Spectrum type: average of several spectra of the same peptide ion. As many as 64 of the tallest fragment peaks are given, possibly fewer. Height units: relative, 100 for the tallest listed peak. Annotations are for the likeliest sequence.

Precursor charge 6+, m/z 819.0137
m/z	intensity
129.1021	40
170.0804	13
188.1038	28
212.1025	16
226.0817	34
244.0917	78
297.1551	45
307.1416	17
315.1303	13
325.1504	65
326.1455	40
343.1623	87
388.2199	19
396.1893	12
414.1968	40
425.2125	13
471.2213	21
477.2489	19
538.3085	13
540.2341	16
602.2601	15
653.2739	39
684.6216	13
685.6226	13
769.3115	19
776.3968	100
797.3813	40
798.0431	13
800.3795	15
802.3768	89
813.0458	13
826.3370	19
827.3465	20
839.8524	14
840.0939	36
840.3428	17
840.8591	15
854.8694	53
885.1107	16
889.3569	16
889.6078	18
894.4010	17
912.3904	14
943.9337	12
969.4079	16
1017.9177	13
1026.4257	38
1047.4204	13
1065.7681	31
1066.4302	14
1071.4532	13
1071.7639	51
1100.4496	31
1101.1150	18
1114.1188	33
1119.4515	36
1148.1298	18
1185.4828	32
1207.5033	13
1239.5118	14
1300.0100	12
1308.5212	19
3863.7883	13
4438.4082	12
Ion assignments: 307.1416 y2, 653.2739 y5, 854.8694 y14++, 912.3904 y15++, 969.4079 y16++, 1026.4257 y17++, 684.6216 y17+++, 1207.5033 y21++, 1308.5212 y23++, 1071.4532 y29+++, 1100.4496 y30+++, 1119.4515 y31+++, 244.0917 b2, 343.1623 b3, 414.1968 b4, 1239.5118 b12, 129.1021 y1-H2O, 1017.9177 y17-NH3++, 1300.0100 y23-NH3++, 226.0817 b2-H2O, 325.1504 b3-H2O, 396.1893 b4-H2O, 212.1025 int(PN), 326.1455 int(PNN), 425.2125 int(PNNV), 540.2341 int(PNNVD)
Assignment: ENVAPNNVDNN[+0.9840]GVNTGSGGTMLHSDGSSMNNDGMTKDEEHKNTMC[+57.0215]K
ID confidence: 50%
Alternative assignments: ENVAPN[+0.9840]NVDNNGVNTGSGGTMLHSDGSSMNNDGMTKDEEHKNTMC[+57.0215]K (prob. 15%); ENVAPNN[+0.9840]VDNNGVNTGSGGTMLHSDGSSMNNDGMTKDEEHKNTMC[+57.0215]K (prob. 10%); ENVAPNNVDN[+0.9840]NGVNTGSGGTMLHSDGSSMNNDGMTKDEEHKNTMC[+57.0215]K (prob. 10%)
Same sequence; the site is what is uncertain.
Protein's organism: Escherichia coli

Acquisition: Sample origin: Escherichia coli. Peptides were fragmented with HCD.